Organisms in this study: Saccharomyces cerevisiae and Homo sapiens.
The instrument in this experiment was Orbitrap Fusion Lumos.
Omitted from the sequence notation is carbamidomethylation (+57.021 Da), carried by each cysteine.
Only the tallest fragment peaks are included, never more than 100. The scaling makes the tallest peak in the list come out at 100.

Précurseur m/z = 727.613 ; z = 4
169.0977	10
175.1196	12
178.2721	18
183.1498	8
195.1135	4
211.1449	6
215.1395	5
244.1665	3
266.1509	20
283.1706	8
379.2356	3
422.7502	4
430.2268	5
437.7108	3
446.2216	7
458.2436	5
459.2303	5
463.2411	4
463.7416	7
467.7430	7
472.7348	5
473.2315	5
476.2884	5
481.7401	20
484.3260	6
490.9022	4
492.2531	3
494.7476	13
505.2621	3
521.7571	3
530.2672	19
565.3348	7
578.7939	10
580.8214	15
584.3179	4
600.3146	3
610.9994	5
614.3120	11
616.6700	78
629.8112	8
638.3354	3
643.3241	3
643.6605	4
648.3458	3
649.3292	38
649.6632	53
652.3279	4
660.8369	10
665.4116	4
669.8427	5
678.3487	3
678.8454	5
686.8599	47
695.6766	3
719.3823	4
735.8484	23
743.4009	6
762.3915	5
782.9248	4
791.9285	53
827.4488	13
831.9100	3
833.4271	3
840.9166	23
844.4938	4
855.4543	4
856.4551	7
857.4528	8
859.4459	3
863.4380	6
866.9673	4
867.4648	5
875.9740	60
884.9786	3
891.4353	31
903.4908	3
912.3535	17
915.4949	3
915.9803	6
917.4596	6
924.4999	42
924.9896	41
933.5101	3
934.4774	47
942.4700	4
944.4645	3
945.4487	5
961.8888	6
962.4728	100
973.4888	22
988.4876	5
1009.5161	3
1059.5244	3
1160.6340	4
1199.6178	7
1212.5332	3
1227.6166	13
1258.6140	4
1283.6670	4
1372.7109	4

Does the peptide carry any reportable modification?
Yes. Mods: phosphorylation on S22.

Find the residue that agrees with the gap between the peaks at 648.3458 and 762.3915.
Observed 114.0457, residue mass 114.0429, matched to asparagine (N).

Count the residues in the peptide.
Peptide length = 26 residues.

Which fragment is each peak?
m/z 169.0977: int(AP)
m/z 175.1196: y1
m/z 183.1498: int(PL-28)
m/z 195.1135: int(PP)
m/z 211.1449: int(PL)
m/z 266.1509: int(APP)
m/z 283.1706: y4^2+
m/z 379.2356: int(PAPL)
m/z 422.7502: y7-98^2+
m/z 437.7108: b7-17^2+
m/z 446.2216: b7^2+
m/z 472.7348: b8-18^2+
m/z 473.2315: b8-17^2+
m/z 476.2884: int(PPAPL)
m/z 481.7401: b8^2+
m/z 490.9022: y13^3+
m/z 521.7571: b9-17^2+
m/z 530.2672: b9^2+
m/z 565.3348: y4
m/z 578.7939: b10^2+
m/z 580.8214: y11-98^2+
m/z 614.3120: b11^2+
m/z 629.8112: y11^2+
m/z 638.3354: y12-98^2+
m/z 648.3458: b5
m/z 649.3292: y18^3+
m/z 649.6632: y18^3+ 13C
m/z 686.8599: y13-98^2+
m/z 719.3823: b13^2+
m/z 735.8484: y13^2+
m/z 743.4009: y14-98^2+
m/z 762.3915: b6
m/z 791.9285: y15-98^2+
m/z 827.4488: y16-98^2+
m/z 831.9100: y15-18^2+
m/z 840.9166: y15^2+
m/z 844.4938: y7-98
m/z 863.4380: a7
m/z 875.9740: y17-98^2+
m/z 891.4353: b7
m/z 924.4999: y18-98^2+
m/z 924.9896: y18-98^2+ 13C
m/z 934.4774: a8
m/z 942.4700: y7
m/z 944.4645: b8-18
m/z 945.4487: b8-17
m/z 962.4728: b8
m/z 973.4888: y18^2+
m/z 1059.5244: b9
m/z 1160.6340: y11-98
m/z 1199.6178: a11
m/z 1227.6166: b11
m/z 1258.6140: y11
m/z 1372.7109: y13-98

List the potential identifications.
1. KRDFTNEAPPAPLPDASASPLS[Phospho]PHRR - 85%
2. KRDFTNEAPPAPLPDASAS[Phospho]PLSPHRR - 10%
The peaks do not settle the modification site.

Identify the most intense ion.
You are looking at b8 at m/z 962.4728, which corresponds to the first 8 residues (KRDFTNEA), charge 1+.

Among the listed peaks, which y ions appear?
y1, y4, y7, y11, y13, y15 and y18.

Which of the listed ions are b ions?
b5, b6, b7, b8, b9, b10, b11 and b13.

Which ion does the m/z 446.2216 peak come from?
The ion observed at m/z 446.2216 is b7^2+. It represents the first 7 residues (KRDFTNE), charge 2+.